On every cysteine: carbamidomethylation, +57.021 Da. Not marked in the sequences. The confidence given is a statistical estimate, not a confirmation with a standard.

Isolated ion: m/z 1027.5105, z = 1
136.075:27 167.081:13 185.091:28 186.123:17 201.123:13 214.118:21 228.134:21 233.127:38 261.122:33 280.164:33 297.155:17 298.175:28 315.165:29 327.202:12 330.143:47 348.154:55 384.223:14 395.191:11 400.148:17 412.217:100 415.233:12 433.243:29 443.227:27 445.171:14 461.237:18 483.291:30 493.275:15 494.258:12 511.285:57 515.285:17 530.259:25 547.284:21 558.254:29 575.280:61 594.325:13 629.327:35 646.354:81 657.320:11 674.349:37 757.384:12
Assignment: YPSLNVTSF
Confidence in the match: 0.99
Chemical formula: C48H70N10O15; Explained intensity: 67%; Protein: Alpha-1,3/1,6-mannosyltransferase ALG2 (ALG2, Q9H553); Measured neutral mass: 1026.503 Da; Order not fixed by the main ion series: Y1-P2, T7-F9
Ion assignments:
136.075 27 immonium Y
167.081 13 none
185.091 28 none
186.123 17 none
201.123 13 none
214.118 21 none
228.134 21 none
233.127 38 a(2)
261.122 33 b(2)
280.164 33 int. PSL-H2O
297.155 17 int. SLN-H2O
298.175 28 int. PSL
315.165 29 int. SLN
327.202 12 int. LNV
330.143 47 none
348.154 55 b(3)
384.223 14 none
395.191 11 none
400.148 17 none
412.217 100 int. PSLN
415.233 12 none
433.243 29 a(4)
443.227 27 b(4)-H2O
445.171 14 none
461.237 18 b(4)
483.291 30 none
493.275 15 none
494.258 12 none
511.285 57 int. PSLNV
515.285 17 none
530.259 25 none
547.284 21 a(5)
558.254 29 b(5)-NH3
575.280 61 b(5)
594.325 13 none
629.327 35 none
646.354 81 a(6)
657.320 11 b(6)-NH3
674.349 37 b(6)
757.384 12 b(7)-H2O

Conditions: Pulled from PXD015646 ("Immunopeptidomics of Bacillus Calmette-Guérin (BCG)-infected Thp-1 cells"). The study looks for mycobacterial peptides presented by HLA molecules on THP-1 macrophages infected with BCG, to find new tuberculosis vaccine antigens. HLA class I (W6/32) peptides were eluted from infected cells under several conditions (live or heat-killed BCG, with or without IFN-gamma plus anti-IL10, harvested at 1 or 7 days). Each sample was split into two HPLC fraction pools. The sample: organism: Homo sapiens infected with Mycobacterium bovis BCG; strain: THP-1; material: macrophage-like cells (PMA-differentiated); treatment: infection with BCG-GFP; extract: HLA class I-bound peptides (W6/32 immunoprecipitation); fraction: pooled odd HPLC fractions. These peptides were analyzed without prior protease digestion. The instrument used was Orbitrap Fusion Lumos.